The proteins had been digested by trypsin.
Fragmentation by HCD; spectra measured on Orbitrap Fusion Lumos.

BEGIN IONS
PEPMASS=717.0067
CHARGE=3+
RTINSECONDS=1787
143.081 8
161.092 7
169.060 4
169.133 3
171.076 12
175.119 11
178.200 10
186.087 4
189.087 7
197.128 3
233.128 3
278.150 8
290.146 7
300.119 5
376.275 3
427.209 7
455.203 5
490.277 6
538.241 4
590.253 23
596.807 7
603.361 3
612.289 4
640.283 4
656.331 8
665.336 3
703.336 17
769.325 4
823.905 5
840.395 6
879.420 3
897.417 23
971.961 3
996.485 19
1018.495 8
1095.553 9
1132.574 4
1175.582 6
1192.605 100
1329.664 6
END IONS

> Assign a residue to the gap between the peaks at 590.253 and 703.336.
For a gap of 113.083, the match is leucine or isoleucine (L/I), with residue mass 113.084.

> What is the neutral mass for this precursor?
2147.998 Da. Working: subtract the proton mass 1.00728 from the m/z, then multiply by 3.

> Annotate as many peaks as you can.
175.119  y1
290.146  y2
590.253  y5
703.336  y6
840.395  y7
897.417  y8
996.485  y9
1095.553  y10
1192.605  y11
596.807  y11^2+
1329.664  y12
665.336  y12^2+
823.905  y15^2+
189.087  b2
1175.582  y11-NH3
656.331  y12-H2O^2+
971.961  y18-H2O^2+
171.076  b2-H2O
300.119  b3-H2O
161.092  a2
169.133  internal PV-CO
186.087  internal GQ
197.128  internal PV
455.203  internal GPYH
490.277  internal PVVGH
603.361  internal PVVGHI

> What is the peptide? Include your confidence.
STEGQGPYHPVVGHIGNEDR (confidence 0.99)

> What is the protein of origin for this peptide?
Cordon-bleu protein-like 1 (Cobll1, Q3UMF0), residues 563 to 582.

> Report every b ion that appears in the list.
b2.